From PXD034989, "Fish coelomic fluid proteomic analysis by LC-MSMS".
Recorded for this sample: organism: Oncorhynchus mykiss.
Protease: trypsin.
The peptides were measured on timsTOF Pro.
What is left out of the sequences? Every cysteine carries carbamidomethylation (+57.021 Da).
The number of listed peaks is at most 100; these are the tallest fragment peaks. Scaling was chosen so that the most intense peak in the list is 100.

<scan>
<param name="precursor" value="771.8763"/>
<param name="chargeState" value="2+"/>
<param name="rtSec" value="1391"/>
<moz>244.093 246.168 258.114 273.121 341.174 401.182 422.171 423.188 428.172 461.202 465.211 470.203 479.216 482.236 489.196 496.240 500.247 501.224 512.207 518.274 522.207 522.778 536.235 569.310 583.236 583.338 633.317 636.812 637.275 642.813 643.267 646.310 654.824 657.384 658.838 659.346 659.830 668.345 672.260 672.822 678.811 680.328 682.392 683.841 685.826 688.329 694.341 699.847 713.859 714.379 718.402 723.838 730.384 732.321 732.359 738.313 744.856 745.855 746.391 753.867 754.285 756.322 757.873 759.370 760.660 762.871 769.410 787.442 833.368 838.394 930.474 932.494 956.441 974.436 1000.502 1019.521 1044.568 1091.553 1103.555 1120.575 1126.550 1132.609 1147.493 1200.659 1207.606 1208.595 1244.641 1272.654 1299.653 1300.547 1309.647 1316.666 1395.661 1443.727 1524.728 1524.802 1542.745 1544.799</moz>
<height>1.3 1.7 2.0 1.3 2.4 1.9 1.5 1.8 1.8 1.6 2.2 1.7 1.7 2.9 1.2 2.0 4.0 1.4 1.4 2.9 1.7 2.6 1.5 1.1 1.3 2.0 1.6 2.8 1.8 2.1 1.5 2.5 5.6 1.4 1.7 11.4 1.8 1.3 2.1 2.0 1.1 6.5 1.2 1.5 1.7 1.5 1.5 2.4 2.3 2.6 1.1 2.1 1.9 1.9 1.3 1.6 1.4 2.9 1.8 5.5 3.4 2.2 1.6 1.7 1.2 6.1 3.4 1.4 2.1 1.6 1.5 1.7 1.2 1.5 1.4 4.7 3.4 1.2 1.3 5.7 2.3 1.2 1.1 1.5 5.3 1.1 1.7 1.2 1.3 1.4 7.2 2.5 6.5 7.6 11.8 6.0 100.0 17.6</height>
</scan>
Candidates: {"FSTSTSYSLGDHLK": "90%"}
Calculated monoisotopic mass: 1541.7362 Da; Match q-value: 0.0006; Source protein: Alpha-1-antiproteinase-like protein (antiprot1, A0A8C7PFG9); Position in protein: 335-348
Interpreted peaks: precursor (1542.745) | y13 (1395.661) | precursor-H2O++ (762.871) | y10 (1120.575) | y12++ (654.824) | y11 (1207.606) | y9 (1019.521) | y7 (769.410) | y12-NH3++ (646.310) | b7-H2O (756.322) | b4 (423.188) | y8 (932.494) | b9 (974.436) | y10-NH3 (1103.555) | y6 (682.392) | b9-H2O (956.441) | y5 (569.310)